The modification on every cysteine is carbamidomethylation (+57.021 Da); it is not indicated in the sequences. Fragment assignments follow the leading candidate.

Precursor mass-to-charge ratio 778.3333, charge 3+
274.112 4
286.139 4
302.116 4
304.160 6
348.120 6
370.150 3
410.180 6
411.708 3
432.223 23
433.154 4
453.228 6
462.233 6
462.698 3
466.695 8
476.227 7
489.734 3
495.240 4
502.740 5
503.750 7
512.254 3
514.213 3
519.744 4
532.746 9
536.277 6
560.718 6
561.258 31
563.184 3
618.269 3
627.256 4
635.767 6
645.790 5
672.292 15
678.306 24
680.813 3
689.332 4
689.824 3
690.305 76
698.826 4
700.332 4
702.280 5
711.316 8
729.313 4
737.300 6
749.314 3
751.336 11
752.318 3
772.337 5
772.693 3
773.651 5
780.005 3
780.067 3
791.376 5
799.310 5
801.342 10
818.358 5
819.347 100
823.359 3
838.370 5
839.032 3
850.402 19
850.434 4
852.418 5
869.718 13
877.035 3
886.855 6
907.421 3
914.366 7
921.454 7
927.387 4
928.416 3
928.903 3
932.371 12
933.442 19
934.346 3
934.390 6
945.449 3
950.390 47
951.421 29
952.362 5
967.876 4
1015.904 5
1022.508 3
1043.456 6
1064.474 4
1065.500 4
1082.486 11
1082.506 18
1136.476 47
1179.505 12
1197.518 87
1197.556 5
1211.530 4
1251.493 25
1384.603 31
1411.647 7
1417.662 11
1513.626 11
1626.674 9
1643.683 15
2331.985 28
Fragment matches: 304.160 [y2 +ER], 432.223 [y3 +Q], 561.258 [y4 +E], 690.305 [y5 +Q[Deamidated]], 819.347 [y6 +E], 410.180 [y6^2], 950.390 [y7 +M], 1136.476 [y8 +W], 1251.493 [y9 +D], 967.876 [y16^2], 536.277 [b5], 850.402 [b9], 476.227 [b10^2 +T], 1082.486 [b11 +M], 1197.518 [b12 +D], 1643.683 [b15 +WME], 886.855 [b16^2 +Q[Deamidated]], 672.292 [y5-18], 801.342 [y6-18], 932.371 [y7-18], 466.695 [y7-18^2], 933.442 [b10-18], 1064.474 [b11-18], 532.746 [b11-18^2], 1179.505 [b12-18], 772.337 [precursor-18^3], 286.139 [int. GEV], 348.120 [int. TMD], 433.154 [int. MDW]
Hits:
* IGEVHDGAATMDWMEQ[Deamidated]EQER	confident, 99%
PTMs: deamidation on Q16
Chemical formula: C96H145N27O37S2
Calculated monoisotopic mass: 2331.9736 Da
Precursor error: +1.9 ppm
Share of listed intensity explained: 58%
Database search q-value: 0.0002
Order not fixed by the main ion series: I1-V4, D6-A9, E19-R20

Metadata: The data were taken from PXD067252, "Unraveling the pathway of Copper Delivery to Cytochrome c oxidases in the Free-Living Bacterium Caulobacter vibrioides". The sample under study is from Caulobacter vibrioides NA1000. The protease used was trypsin. Source instrument: timsTOF Pro.